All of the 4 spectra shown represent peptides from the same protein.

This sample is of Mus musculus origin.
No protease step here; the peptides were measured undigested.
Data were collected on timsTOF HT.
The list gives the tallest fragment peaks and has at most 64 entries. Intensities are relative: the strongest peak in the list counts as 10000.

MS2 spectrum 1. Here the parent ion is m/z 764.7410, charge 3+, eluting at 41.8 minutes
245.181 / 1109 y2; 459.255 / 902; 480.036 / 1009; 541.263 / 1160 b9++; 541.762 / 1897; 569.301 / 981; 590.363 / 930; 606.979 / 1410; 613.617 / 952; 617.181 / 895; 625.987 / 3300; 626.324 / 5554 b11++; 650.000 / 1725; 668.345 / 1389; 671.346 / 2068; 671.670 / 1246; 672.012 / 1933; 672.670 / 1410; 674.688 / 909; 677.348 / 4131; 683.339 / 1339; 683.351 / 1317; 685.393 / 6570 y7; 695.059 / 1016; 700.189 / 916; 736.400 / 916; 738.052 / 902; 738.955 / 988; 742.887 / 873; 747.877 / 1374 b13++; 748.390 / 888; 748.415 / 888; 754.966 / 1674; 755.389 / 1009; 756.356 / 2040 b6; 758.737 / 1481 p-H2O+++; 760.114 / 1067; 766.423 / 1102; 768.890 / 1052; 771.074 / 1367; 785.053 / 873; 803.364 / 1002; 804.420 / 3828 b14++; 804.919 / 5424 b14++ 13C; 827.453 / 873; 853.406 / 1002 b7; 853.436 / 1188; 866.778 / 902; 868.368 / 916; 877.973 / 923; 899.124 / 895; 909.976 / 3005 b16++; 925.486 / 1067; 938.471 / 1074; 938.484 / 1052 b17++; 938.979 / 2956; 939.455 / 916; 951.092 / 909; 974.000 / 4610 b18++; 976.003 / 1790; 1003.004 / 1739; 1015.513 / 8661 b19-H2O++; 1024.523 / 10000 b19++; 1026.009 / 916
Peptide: TKFYTDPVEAVKDIPNGATLL (prob. 0.99)

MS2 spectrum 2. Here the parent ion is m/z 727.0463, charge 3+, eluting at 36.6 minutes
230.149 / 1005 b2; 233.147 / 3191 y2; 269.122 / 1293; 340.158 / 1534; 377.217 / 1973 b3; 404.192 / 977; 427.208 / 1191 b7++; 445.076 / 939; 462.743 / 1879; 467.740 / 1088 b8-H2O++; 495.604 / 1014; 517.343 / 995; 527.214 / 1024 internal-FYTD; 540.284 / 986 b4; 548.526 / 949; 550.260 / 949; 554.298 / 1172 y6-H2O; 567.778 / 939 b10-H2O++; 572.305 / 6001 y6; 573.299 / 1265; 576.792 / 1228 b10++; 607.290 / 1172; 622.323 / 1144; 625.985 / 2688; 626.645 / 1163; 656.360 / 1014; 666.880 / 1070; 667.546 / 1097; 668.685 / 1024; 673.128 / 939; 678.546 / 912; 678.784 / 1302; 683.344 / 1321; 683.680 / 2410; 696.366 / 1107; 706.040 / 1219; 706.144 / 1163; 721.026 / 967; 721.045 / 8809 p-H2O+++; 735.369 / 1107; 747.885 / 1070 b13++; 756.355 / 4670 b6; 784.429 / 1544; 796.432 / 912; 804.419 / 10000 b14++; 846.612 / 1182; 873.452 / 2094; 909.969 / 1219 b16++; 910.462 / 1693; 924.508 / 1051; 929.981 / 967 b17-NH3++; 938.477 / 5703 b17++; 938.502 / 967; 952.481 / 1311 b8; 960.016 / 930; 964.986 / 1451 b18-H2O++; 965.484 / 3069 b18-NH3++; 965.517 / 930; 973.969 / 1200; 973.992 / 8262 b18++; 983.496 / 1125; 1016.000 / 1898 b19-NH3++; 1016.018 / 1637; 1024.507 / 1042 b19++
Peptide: TKFYTDPVEAVKDIPNGATL (prob. 0.99)

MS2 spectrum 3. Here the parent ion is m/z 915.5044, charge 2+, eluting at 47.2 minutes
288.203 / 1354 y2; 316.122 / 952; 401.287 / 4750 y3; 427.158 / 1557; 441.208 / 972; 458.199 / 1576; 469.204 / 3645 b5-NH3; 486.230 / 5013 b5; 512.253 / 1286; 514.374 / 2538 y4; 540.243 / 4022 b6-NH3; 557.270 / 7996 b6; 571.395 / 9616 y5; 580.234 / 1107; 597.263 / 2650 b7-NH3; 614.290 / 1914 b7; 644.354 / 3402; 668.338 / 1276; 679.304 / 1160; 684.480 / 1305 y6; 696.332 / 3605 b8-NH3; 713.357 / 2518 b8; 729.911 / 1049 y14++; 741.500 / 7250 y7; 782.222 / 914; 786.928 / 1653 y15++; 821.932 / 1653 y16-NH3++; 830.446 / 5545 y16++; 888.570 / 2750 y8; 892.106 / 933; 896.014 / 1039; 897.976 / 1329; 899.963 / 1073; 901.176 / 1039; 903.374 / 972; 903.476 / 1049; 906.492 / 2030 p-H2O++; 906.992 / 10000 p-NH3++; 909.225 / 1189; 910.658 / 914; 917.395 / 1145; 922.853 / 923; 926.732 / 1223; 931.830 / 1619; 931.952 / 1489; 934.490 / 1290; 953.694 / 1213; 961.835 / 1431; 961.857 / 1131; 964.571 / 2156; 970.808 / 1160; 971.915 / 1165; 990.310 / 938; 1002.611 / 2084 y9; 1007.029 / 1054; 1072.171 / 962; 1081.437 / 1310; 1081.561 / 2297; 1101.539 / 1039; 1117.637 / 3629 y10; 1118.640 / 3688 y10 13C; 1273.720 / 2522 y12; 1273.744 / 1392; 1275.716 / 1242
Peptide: AVSNNAGVDNFGLGLLLR (prob. 0.90)

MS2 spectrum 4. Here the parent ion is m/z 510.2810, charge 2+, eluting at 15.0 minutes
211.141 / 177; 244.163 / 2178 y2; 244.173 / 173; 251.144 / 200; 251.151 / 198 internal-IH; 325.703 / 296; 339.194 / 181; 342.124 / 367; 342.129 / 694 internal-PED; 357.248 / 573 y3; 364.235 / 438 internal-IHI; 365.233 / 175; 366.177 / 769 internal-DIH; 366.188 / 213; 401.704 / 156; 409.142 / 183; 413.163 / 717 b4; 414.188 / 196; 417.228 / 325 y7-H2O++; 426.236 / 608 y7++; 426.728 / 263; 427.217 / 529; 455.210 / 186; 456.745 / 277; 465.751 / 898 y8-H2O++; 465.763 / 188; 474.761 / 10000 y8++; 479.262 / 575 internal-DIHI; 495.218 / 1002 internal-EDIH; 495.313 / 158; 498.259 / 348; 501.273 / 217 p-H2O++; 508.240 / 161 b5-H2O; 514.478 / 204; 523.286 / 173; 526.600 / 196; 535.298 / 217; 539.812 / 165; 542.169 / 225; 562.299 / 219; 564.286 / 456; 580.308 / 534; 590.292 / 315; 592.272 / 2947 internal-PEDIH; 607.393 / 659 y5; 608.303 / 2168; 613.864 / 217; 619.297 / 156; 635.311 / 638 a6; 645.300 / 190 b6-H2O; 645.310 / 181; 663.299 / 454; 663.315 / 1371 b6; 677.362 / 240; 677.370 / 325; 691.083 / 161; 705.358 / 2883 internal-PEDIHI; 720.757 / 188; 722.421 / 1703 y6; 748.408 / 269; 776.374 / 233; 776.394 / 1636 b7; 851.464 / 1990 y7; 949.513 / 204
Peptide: APEDIHIPK (prob. 0.99)

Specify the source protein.
Succinyl-CoA:3-ketoacid coenzyme A transferase 1, mitochondrial (Oxct1, Q9D0K2).

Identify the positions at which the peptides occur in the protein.
TKFYTDPVEAVKDIPNGATL (40-59), TKFYTDPVEAVKDIPNGATLL (40-60), AVSNNAGVDNFGLGLLLR (87-104), APEDIHIPK (255-263).

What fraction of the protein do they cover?
48 of 520 residues, which is 9%.